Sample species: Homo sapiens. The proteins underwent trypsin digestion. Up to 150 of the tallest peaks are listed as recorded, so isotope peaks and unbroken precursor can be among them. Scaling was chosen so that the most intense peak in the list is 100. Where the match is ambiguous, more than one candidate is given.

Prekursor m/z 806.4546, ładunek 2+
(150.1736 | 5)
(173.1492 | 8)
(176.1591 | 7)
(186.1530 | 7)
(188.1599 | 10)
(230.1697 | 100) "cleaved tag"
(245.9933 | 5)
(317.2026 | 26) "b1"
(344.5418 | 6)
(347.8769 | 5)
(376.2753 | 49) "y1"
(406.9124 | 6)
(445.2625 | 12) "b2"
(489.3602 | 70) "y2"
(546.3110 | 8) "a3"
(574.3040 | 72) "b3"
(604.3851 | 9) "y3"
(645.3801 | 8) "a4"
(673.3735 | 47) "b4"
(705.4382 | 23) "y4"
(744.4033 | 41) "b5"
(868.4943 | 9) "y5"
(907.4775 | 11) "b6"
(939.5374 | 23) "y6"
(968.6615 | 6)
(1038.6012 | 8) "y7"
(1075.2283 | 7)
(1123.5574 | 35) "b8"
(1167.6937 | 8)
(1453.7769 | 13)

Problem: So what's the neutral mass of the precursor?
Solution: First m/z − 1.00728, then × 2: 1610.895 Da.

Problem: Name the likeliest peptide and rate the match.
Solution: (+229.16)-SQEVAYTDIK(+229.16), 0.99

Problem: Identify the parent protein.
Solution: Glycogen synthase kinase-3 alpha (GSK3A, P49840), residues 114 to 123.

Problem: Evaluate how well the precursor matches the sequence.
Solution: The expected m/z is 806.4533, making the error +1.6 ppm.

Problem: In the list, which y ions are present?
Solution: y1, y2, y3, y4, y5, y6 and y7.